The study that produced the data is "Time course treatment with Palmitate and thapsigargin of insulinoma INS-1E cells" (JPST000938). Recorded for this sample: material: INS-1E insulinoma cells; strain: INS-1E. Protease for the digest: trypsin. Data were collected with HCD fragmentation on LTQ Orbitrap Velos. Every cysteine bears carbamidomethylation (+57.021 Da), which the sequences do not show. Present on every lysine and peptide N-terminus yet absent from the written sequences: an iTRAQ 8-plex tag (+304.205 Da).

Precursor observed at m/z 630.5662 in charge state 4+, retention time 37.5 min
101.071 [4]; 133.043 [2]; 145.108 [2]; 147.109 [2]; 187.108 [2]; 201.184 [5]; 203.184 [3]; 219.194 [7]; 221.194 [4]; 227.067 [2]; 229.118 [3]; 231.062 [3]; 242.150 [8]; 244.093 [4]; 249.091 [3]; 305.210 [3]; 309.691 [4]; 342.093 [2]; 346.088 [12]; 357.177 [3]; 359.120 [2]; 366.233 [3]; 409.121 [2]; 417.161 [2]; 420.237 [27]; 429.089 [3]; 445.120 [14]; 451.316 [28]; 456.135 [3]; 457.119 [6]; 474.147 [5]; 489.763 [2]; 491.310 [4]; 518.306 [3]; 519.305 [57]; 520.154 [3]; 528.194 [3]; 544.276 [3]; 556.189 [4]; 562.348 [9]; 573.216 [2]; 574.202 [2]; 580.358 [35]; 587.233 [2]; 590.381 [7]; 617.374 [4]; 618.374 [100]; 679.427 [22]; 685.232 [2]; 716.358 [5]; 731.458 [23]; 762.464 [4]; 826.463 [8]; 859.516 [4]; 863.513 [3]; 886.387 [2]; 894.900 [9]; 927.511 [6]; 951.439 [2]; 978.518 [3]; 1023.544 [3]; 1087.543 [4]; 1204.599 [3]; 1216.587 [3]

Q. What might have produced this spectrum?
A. DVVIQDDDVECTM(ox)VEK [99%]

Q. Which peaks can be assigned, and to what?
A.
101.071	immonium Q
133.043	immonium C(cam)
229.118	int VE
231.062	int DD
242.150	int IQ
244.093	int QD
249.091	int TM(ox)
305.210	tag ion
346.088	int DDD
357.177	int IQD
359.120	int QDD
409.121	int CTM(ox)
420.237	b(1)
451.316	y(1)
474.147	int QDDD
491.310	a(2)
519.305	b(2)
544.276	y(6) 2+
562.348	y(2)-H2O
580.358	y(2)
590.381	a(3)
618.374	b(3)
679.427	y(3)
731.458	b(4)
762.464	y(4)-CH4SO
826.463	y(4)
859.516	b(5)
863.513	y(5)-CH4SO
886.387	y(12)-NH3 2+
894.900	y(12) 2+
927.511	y(5)
951.439	y(13) 2+
1023.544	y(6)-CH4SO
1087.543	y(6)
1204.599	b(8)
1216.587	y(7)